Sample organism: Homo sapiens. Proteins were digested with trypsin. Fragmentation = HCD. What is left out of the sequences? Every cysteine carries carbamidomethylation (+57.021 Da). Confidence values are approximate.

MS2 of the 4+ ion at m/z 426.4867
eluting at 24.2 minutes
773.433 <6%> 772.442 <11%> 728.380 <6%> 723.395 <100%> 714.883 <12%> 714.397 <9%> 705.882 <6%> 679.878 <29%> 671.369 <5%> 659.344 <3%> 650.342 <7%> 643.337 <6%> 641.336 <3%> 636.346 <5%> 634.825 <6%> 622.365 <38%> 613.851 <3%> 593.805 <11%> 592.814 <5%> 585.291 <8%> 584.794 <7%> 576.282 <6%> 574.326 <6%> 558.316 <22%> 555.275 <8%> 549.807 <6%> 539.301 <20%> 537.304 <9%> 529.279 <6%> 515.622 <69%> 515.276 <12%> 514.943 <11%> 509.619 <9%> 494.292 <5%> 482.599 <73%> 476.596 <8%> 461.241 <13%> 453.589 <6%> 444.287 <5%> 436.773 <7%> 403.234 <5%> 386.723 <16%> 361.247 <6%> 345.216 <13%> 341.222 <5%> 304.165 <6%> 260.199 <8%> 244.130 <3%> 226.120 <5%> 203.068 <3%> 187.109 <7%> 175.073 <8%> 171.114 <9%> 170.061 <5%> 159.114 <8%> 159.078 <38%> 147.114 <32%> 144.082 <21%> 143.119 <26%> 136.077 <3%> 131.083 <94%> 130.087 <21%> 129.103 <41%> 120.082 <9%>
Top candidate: SAVSDKQDRLNQTLK
Certainty: 99%
Modifications: none; Formula: C70H123N23O26; Theoretical neutral mass: 1701.9010 Da; Error: +9.8 ppm; Explained intensity: 71%; Source protein: Heat shock 70 kDa protein 4L (HSPA4L, O95757); Position in protein: 559-573; Precursor neutral mass: 1701.918 Da; Order taken from the database: R9-Q12
Fragment assignments: 129.103 y1-H2O; 130.087 y1-NH3; 131.083 a2; 143.119 int AV-CO; 147.114 y1; 159.078 b2; 159.114 int VS-CO; 171.114 int AV; 175.073 int SD-CO; 187.109 int VS; 203.068 int SD; 244.130 int DK; 260.199 y2; 361.247 y3; 436.773 y7²⁺; 453.589 y11³⁺; 482.599 y12³⁺; 494.292 y8²⁺; 515.622 y13³⁺; 539.301 y14³⁺; 549.807 y9-NH3²⁺; 558.316 y9²⁺; 613.851 y10-NH3²⁺; 622.365 y10²⁺; 671.369 y11-NH3²⁺; 679.878 y11²⁺; 714.883 y12-NH3²⁺; 723.395 y12²⁺